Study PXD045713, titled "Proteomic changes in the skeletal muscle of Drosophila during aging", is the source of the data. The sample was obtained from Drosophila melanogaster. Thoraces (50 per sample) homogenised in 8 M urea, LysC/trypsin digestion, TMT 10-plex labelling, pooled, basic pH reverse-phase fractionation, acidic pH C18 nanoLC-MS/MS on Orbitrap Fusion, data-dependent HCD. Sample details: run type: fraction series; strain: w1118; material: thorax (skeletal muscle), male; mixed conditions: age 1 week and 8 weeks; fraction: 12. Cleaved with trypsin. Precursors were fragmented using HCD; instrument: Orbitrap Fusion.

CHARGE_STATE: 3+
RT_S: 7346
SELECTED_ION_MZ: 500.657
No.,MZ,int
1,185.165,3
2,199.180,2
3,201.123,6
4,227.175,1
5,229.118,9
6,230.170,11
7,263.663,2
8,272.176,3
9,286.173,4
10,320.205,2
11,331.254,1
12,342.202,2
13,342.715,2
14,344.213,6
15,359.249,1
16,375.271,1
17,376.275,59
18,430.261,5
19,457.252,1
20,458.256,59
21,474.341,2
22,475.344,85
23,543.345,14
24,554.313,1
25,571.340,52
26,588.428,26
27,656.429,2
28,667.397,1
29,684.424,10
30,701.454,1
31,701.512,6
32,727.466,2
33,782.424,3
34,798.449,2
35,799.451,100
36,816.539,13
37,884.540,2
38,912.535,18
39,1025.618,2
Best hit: [TMT6plex]-NNLIDLLVK[TMT6plex]
Confidence in the match: 99%
Mods: a TMT 6/10/11-plex tag on the N-terminus and a TMT 6/10/11-plex tag on K9; Elemental formula: C63[13C]8H124N14[15N]2O18; Intensity explained: 95%; Backbone bonds with an ion: 8 of 8; Organism: Drosophila melanogaster; Residues whose order the peaks leave open: none
Marked peaks: 376.28 y(1), 475.34 y(2), 588.43 y(3), 701.51 y(4), 816.54 y(5), 344.21 b(1), 458.26 b(2), 571.34 b(3), 684.42 b(4), 799.45 b(5), 912.54 b(6), 1025.62 b(7), 359.25 y(1)-NH3, 554.31 b(3)-NH3, 667.40 b(4)-NH3, 782.42 b(5)-NH3, 430.26 a(2), 543.35 a(3), 656.43 a(4), 884.54 a(6), 199.18 int LI-CO, 201.12 int ID-CO, 227.18 int LI, 229.12 int ID, 342.20 int LID, 230.17 whole tag